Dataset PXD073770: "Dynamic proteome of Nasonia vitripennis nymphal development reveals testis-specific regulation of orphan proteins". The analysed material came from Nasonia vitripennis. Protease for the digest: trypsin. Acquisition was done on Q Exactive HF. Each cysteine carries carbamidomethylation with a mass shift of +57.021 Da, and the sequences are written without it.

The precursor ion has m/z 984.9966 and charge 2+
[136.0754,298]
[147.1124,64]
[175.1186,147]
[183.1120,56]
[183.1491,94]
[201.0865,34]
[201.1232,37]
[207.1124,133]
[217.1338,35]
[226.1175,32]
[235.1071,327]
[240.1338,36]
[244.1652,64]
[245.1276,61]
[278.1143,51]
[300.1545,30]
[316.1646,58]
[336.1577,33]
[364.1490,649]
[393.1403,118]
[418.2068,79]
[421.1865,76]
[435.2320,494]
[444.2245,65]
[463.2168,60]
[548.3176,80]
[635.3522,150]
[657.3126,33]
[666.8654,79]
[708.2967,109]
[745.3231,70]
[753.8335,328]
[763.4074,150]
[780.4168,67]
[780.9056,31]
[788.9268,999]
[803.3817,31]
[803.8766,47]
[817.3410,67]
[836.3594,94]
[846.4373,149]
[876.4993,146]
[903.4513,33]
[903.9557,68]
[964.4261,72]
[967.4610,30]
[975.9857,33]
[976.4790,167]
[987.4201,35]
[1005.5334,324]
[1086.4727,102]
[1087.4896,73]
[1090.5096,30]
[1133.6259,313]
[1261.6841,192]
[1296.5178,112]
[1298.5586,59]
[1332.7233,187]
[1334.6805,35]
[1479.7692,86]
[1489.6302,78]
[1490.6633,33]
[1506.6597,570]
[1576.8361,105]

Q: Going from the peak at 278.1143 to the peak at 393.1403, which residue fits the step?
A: Spacing 115.0260 -> aspartate (D), residue mass 115.0269.

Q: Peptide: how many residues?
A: A total of 16 residues.

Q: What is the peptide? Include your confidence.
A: YNDPFAQKELQSLPYR (99%)

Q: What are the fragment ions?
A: 788.9268 (y13++), 435.2320 (y3+), 1005.5334 (y8+), 1133.6259 (y9+), 136.0754 (immonium Y), 1261.6841 (y10+), 1332.7233 (y11+), 976.4790 (precursor-NH3++), 635.3522 (y5+), 763.4074 (y6+), 846.4373 (y14++), 175.1186 (y1+), 876.4993 (y7+), 393.1403 (b3+), 708.2967 (b6+), 1576.8361 (y13+), 836.3594 (b7+), 548.3176 (y4+), 418.2068 (y3-NH3+), 666.8654 (y11++), 903.9557 (y15++ M+1), 780.4168 (y13-NH3++), 444.2245 (int PFAQ), 245.1276 (int PF), 316.1646 (int PFA), 183.1120 (int SL-H2O), 278.1143 (b2+), 201.1232 (int SL), 217.1338 (int PF-CO), 975.9857 (precursor-H2O++), 903.4513 (y15++)
Apparently also in the isolation window: YAEVPISNMFCHVCNK/2 at m/z 984.95, with 147.1124 (y1+), 235.1071 (b2+), 364.1490 (b3+), 421.1865 (y3+), 463.2168 (b4+), 657.3126 (y5+), 817.3410 (y6+), 1296.5178 (y10+), 1506.6597 (y12+)